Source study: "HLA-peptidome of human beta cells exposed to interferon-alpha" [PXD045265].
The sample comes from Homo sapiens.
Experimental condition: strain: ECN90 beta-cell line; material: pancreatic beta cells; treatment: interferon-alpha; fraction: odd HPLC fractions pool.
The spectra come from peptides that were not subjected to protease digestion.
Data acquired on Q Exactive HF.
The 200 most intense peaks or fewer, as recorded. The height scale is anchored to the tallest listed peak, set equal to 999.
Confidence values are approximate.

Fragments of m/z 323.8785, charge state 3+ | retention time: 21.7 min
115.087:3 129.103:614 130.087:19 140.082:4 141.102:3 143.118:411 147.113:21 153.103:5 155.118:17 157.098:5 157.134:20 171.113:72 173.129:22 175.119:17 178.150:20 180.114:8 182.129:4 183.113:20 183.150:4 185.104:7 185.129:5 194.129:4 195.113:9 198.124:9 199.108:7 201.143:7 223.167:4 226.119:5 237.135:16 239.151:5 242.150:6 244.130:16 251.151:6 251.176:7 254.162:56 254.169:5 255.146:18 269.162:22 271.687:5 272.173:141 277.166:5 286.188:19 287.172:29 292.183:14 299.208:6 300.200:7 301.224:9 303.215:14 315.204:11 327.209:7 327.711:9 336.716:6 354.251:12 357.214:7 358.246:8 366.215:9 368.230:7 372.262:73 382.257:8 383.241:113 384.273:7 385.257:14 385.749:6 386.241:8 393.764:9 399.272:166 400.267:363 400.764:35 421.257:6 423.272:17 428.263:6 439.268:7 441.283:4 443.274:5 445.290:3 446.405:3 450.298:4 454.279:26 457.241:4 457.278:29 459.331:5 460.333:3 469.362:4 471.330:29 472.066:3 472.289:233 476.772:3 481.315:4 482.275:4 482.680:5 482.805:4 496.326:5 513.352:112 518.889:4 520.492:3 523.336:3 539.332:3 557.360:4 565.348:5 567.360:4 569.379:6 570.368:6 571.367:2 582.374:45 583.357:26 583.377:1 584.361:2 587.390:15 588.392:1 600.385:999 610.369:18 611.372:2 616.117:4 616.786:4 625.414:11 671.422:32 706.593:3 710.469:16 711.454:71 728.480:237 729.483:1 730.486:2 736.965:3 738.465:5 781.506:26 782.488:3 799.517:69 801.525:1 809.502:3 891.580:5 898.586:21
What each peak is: y1 (147.113) | y2 (303.215) | y3 (400.267) | y4 (513.352) | y5 (600.385) | y6 (728.480) | y7 (799.517) | y8 (898.586) | y8^3 (300.200) | b2 (171.113) | b3 (242.150) | b5 (457.278) | b6 (570.368) | y1-H2O (129.103) | y1-NH3 (130.087) | y2-NH3 (286.188) | y3-H2O (382.257) | y3-NH3 (383.241) | y4-NH3 (496.326) | y5-H2O (582.374) | y5-NH3 (583.357) | y5-NH3^2 (292.183) | y6-H2O (710.469) | y6-NH3 (711.454) | y7-H2O (781.506) | y7-NH3 (782.488) | y8-NH3^2 (441.283) | b2-H2O (153.103) | b5-H2O (439.268) | a2 (143.118) | internal PR (254.162) | internal AKS-H2O (269.162) | internal AKS (287.172) | internal VAK (299.208) | internal VAKS (386.241) | internal SIPR (454.279) | b6 13C (571.367) | y5-H2O 13C (583.377) | y5-NH3 13C (584.361) | y6 13C (729.483)
Interpretation: AVAKSIPRK
Confidence: very high, 99%
Other contenders: none
Elemental formula: C43H80N14O11
Error: +0.6 ppm
Share of listed intensity explained: 73%
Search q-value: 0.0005
Source protein: APC membrane recruitment protein 3 (AMER3, Q8N944)
Location: 141-149
Observed mass: 968.614 Da